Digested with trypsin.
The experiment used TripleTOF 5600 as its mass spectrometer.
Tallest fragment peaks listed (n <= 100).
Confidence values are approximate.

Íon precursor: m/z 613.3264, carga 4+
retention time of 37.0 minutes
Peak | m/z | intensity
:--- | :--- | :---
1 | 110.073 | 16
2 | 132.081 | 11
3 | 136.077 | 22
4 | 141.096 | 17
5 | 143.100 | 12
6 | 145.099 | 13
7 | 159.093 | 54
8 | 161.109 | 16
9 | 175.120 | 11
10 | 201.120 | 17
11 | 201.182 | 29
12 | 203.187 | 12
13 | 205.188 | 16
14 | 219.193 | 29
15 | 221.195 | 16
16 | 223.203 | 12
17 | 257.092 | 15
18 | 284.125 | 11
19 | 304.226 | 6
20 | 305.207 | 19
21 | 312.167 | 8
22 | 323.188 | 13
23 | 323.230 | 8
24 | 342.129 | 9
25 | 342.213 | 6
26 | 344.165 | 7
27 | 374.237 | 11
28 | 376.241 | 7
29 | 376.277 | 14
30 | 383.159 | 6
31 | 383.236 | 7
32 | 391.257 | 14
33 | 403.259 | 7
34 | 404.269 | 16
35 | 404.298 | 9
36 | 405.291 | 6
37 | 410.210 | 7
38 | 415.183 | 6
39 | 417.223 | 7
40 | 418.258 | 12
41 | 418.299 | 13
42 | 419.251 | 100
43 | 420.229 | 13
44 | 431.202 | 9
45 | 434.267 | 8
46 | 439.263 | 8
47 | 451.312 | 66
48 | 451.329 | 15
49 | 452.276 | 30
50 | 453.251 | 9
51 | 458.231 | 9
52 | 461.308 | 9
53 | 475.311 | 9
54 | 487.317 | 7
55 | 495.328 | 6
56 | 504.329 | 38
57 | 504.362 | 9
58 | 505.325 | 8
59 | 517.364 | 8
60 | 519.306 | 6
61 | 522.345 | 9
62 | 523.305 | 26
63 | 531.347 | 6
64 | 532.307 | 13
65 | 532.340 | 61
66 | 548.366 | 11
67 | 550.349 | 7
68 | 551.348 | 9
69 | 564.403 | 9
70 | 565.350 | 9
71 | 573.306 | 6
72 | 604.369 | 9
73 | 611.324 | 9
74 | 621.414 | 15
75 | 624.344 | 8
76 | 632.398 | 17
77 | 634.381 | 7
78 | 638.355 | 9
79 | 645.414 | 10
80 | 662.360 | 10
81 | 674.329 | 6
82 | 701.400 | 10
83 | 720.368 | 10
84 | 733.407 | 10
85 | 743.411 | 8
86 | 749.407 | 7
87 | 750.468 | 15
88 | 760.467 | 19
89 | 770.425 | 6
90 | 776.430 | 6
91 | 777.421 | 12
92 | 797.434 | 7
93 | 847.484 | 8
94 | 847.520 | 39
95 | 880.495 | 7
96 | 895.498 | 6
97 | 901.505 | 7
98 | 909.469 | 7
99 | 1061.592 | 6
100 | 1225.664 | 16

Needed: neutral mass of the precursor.
2449.276 Da, from (m/z − 1.00728) × 4.

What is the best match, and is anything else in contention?
(itraq8)-NLIDEDGNNQWPEGLK(itraq8)
Assignment confidence: 99%

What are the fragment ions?
- b1, 419.251
- y1, 451.312
- b2, 532.340
- W immonium, 159.093
- y5, 847.520
- y4, 750.468
- a1, 391.257
- int(PEG), 284.125
- y8++, 638.355
- y2, 564.403

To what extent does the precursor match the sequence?
Error in ppm: +2.7 (calculated m/z 613.3247).